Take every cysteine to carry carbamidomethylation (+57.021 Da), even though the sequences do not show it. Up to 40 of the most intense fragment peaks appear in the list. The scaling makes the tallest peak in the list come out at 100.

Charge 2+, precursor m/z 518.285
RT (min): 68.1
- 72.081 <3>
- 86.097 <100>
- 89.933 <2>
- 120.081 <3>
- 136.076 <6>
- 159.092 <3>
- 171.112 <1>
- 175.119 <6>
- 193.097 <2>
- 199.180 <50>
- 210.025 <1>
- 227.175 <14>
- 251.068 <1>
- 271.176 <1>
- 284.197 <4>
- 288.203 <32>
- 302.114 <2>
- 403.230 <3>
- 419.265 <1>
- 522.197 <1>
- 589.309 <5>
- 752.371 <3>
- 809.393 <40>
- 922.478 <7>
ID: ILGYWDIR
ID confidence: 0.99
Mods: none | Molecular formula: C50H74N12O12 | Theoretical neutral mass: 1034.5549 Da | Share of listed intensity explained: 95% | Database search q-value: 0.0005 | Source protein: glutathione transferase (PLOB_00035254, A0ABN8SA42) | Residues: 4-11 | Species: Porites lobata | Precursor neutral mass: 1034.555 Da
Annotation:
175.12,y1
288.20,y2
403.23,y3
589.31,y4
752.37,y5
809.39,y6
922.48,y7
227.18,b2
284.20,b3
271.18,y2-NH3
199.18,a2
171.11,internal LG
302.11,internal WD
522.20,internal GYWD
86.10,L/I immonium
136.08,Y immonium
159.09,W immonium

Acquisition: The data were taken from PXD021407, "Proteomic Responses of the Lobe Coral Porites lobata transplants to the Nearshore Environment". Organism of origin: Porites lobata. Sample details: material: coral fragment; extract: host S9 post-mitochondrial protein fraction, tryptic digest. Digestion of the proteins employed trypsin. The measurements used Q Exactive as the mass spectrometer and HCD for fragmentation.